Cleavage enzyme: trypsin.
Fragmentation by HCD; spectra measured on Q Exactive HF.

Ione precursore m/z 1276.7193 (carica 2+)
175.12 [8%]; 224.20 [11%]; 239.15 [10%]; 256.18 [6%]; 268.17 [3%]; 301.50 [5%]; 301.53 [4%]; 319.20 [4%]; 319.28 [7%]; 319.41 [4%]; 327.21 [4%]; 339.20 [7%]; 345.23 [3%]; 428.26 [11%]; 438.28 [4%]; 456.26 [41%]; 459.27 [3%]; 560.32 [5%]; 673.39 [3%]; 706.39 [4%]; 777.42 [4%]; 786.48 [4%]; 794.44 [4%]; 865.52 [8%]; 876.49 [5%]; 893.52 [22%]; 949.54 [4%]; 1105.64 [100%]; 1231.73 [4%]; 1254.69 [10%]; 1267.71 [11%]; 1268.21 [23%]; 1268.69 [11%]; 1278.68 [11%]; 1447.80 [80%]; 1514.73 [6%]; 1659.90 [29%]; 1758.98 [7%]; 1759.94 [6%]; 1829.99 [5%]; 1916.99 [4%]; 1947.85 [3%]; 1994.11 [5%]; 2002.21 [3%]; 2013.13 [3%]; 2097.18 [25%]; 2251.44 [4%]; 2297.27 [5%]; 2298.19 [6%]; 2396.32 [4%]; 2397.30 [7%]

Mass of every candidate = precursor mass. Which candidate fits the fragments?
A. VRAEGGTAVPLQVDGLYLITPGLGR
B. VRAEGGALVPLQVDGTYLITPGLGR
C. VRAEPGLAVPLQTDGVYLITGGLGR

Candidate C: VRAEPGLAVPLQTDGVYLITGGLGR.

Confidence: 99%
Fragment matches:
  175.12 y1
  239.15 b2-NH3
  256.18 b2
  268.17 internal PGL
  327.21 b3
  339.20 internal PLQ
  345.23 y3
  428.26 a4
  456.26 b4
  459.27 y5
  560.32 y6
  673.39 y7
  706.39 b7-NH3
  777.42 b8-NH3
  786.48 y8
  794.44 b8
  865.52 a9
  876.49 b9-NH3
  893.52 b9
  949.54 y9
  1105.64 y11
  1231.73 b12
  1267.71 prec-H2O²⁺
  1268.21 prec-NH3²⁺
  1447.80 b14
  1659.90 y16
  1758.98 y17
  1829.99 y18
  2097.18 y21
  2297.27 y23